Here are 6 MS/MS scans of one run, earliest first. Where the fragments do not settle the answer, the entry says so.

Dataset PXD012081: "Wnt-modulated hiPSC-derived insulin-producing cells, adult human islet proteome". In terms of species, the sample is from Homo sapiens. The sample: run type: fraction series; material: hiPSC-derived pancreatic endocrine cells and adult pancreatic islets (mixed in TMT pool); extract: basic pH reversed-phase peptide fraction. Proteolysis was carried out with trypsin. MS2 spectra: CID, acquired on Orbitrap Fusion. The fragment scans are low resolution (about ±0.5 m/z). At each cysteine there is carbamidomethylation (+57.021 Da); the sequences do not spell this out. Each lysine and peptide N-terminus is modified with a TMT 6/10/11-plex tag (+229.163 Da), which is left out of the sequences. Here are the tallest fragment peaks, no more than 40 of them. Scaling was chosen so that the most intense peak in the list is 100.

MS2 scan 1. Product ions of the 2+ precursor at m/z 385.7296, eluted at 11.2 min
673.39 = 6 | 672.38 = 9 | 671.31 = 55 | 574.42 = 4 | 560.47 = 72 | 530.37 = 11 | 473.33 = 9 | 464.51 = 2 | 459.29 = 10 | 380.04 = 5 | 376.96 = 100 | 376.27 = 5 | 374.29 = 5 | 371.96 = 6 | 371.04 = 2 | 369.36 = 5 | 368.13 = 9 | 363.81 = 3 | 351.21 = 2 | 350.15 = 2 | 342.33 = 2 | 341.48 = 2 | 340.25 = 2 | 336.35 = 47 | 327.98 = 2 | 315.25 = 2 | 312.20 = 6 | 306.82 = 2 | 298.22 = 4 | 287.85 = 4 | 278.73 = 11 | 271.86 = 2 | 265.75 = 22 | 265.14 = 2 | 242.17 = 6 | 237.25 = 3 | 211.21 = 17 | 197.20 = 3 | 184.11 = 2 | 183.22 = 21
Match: none found

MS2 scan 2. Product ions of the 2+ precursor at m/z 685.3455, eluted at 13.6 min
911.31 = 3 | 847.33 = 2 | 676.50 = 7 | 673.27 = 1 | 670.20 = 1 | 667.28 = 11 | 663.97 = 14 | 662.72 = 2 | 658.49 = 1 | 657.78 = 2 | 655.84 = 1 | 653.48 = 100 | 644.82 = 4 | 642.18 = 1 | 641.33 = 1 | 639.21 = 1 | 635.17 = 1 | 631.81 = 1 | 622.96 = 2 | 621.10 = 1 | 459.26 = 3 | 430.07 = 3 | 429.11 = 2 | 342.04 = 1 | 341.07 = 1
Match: NDMEQM[Oxidation]K
Confidence in the match: 50%
Lower-ranked matches: NDM[Oxidation]EQMK - 35%
Ions assigned (first sequence):
- 911.31: y5
- 459.26: b2
- 676.50: p-H2O²⁺

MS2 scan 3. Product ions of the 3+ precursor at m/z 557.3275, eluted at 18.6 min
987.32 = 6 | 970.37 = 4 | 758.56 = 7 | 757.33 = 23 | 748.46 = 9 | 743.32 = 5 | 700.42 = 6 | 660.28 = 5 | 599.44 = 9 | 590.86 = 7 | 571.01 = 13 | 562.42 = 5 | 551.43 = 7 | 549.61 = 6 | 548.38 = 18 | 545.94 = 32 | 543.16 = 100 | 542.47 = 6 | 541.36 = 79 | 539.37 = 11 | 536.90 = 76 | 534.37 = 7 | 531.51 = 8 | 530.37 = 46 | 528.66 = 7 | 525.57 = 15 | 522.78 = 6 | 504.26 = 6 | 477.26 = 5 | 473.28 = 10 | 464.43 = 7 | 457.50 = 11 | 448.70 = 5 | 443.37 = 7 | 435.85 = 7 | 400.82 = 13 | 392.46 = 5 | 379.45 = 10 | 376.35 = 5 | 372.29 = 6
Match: DQNIVGNARPK
Confidence in the match: 40%
Lower-ranked matches: none
Ions assigned:
- 376.35: y1
- 473.28: y2 or b2
- 599.44: b9²⁺ or y9²⁺

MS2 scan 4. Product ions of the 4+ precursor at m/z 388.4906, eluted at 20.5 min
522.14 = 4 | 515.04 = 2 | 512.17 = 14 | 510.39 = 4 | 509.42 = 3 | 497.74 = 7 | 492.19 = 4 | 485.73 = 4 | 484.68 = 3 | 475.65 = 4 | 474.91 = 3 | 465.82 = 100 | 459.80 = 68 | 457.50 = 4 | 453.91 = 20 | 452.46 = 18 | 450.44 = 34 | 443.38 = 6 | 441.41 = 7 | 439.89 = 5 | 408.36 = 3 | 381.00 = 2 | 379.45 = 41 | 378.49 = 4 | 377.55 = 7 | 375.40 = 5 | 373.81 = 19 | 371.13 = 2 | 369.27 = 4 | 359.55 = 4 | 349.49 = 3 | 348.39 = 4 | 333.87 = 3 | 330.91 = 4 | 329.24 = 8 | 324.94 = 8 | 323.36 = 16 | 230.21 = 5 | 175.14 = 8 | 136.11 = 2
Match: VYREELKR
Confidence in the match: 70%
Lower-ranked matches: none
Ions assigned:
- 175.14: y1
- 323.36: y3²⁺
- 452.46: y5²⁺
- 329.24: b1
- 492.19: b2
- 324.94: b3²⁺
- 453.91: b5²⁺
- 459.80: b7³⁺
- 136.11: imm. Y

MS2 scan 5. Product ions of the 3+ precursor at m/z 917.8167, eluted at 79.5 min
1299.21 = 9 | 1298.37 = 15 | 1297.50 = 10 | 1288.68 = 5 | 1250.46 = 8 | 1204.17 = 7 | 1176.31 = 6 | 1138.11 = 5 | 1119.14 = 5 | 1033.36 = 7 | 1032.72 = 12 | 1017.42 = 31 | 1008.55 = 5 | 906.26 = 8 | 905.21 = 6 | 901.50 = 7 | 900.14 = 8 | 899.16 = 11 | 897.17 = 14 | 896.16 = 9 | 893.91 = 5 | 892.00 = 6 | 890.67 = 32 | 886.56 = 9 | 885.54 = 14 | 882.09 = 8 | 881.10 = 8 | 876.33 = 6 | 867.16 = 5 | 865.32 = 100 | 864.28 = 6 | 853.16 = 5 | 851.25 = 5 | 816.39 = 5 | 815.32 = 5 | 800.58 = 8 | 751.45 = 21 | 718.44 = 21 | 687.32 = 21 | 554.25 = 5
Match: no confident match

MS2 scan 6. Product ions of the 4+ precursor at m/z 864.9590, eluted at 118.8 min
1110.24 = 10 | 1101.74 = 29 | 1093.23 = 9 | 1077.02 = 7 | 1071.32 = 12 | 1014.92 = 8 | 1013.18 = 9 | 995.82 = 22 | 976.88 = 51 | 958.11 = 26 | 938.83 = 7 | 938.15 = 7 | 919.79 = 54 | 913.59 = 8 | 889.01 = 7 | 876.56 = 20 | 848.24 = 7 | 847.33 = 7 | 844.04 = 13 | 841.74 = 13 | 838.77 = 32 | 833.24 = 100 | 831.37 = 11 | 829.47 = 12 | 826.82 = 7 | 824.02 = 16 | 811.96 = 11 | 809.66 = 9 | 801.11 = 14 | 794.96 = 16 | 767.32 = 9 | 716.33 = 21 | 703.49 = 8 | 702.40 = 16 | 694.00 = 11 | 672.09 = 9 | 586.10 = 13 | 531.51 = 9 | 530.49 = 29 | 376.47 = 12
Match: EDLLTAINAFLDCSVVLPPSEVQGEELLR
Confidence in the match: 60%
Lower-ranked matches: none
Ions assigned:
- 716.33: y6
- 833.24: y15²⁺
- 876.56: y16²⁺
- 801.11: b5
- 995.82: b16²⁺
- 824.02: y15-H2O²⁺